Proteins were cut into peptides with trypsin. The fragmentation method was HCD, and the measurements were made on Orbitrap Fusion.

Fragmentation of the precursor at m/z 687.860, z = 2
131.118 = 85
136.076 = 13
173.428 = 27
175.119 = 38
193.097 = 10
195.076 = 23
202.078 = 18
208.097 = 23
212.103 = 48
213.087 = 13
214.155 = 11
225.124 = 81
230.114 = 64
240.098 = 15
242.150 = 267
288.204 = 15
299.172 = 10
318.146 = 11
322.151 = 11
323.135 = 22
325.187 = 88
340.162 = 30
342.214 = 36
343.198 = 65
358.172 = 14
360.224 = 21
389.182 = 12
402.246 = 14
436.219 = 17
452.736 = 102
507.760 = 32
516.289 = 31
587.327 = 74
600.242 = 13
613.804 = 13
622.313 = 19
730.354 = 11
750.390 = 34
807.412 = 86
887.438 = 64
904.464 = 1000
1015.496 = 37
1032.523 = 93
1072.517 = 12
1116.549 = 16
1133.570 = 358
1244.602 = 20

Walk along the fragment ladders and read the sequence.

At charge 2+, a precursor m/z of 687.860 gives a neutral mass of 1373.705 Da.

y fragments, read from the C-terminus, starting with one water and one proton (19.018):
y1 175.119: +156.101 = R
y2 288.204: +113.085 = L/I
y3 402.246: +114.042 = N
y4 516.289: +114.043 = N
y5 587.327: +71.038 = A
y6 750.390: +163.063 = Y
y7 807.412: +57.022 = G
y8 904.464: +97.052 = P
y9 1032.523: +128.059 = Q
y10 1133.570: +101.047 = T
Remaining mass between the last y ion and MH+: 241.14 = possibly L/I + Q

b series from the N-terminal end, starting value H+ (1.007):
b2 242.150: +241.143 = possibly L/I + Q
b3 343.198: +101.048 = T

What the steps support is [gap 241.143]TQPGYANNLR; they leave the rest open. L stands for leucine or isoleucine, which have the same mass.

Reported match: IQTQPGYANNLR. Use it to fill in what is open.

IQ accounts for the 241.143 gap (calc. 241.143).
The whole peptide comes to 1373.705 Da, against 1373.705 measured.

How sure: 99%
Peak labels:
imm(Y): 136.08
y1: 175.12
int QT-H2O: 212.10
a2: 214.16
b2-NH3: 225.12
int QT: 230.11
b2: 242.15
y2: 288.20
int PGY: 318.15
b3-H2O: 325.19
int QTQ-H2O: 340.16
b3: 343.20
int QTQ: 358.17
int PGYA: 389.18
y3: 402.25
y8++: 452.74
y4: 516.29
y5: 587.33
y11-H2O++: 622.31
y6: 750.39
y7: 807.41
y8-NH3: 887.44
y8: 904.46
y9-NH3: 1015.50
y9: 1032.52
y10-NH3: 1116.55
y10: 1133.57
y11-NH3: 1244.60